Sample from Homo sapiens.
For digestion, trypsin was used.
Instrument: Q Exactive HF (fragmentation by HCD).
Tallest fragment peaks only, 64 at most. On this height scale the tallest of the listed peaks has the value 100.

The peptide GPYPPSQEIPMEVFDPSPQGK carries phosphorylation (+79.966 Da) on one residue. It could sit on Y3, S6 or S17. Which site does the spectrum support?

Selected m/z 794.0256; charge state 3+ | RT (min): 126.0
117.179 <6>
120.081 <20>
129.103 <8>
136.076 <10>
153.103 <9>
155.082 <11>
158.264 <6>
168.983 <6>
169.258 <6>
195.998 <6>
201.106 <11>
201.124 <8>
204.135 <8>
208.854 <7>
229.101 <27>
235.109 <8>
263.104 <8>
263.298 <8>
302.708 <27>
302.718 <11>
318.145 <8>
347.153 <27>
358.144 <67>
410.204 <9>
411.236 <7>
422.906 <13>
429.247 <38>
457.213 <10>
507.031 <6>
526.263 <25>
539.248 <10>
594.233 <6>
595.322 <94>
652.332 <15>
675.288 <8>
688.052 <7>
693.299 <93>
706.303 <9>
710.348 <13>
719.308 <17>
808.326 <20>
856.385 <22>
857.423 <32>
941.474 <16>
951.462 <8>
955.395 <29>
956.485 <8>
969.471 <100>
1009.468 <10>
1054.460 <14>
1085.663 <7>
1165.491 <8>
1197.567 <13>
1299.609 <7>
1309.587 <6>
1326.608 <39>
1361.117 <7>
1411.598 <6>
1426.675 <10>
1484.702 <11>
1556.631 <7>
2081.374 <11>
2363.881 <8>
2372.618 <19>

The modified site is S17, giving GPYPPSQEIPMEVFDPS[+79.9663]PQGK. S17 accounts for y6 at 693.299, b9 at 969.471 and b12 at 1326.608, which S6 cannot do. A fit to y6 at 693.299, b9 at 969.471 and b12 at 1326.608 is obtained with S17 and not with Y3.

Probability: 0.99
Peaks accounted for: 120.081 = imm(F) | 129.103 = y1-H2O | 136.076 = imm(Y) | 155.082 = b2 | 201.106 = PM-CO internal | 204.135 = y2 | 229.101 = PM internal | 235.109 = FD-CO internal | 263.104 = FD internal | 318.145 = b3 | 347.153 = y6++ | 358.144 = PME internal | 410.204 = PPSQ internal | 411.236 = y4-H2O | 429.247 = y4 | 457.213 = PMEV internal | 539.248 = PPSQE internal | 595.322 = y6-H3PO4 | 652.332 = PPSQEI internal | 675.288 = y6-H2O | 693.299 = y6 | 706.303 = y12++ | 710.348 = y7-H3PO4 | 719.308 = PMEVFD internal | 808.326 = y7 | 856.385 = b8 | 857.423 = y8-H3PO4 | 941.474 = a9 | 951.462 = b9-H2O | 955.395 = y8 | 956.485 = y9-H3PO4 | 969.471 = b9 | 1054.460 = y9 | 1165.491 = y10-H2O | 1197.567 = b11 | 1309.587 = b12-NH3 | 1326.608 = b12 | 1411.598 = y12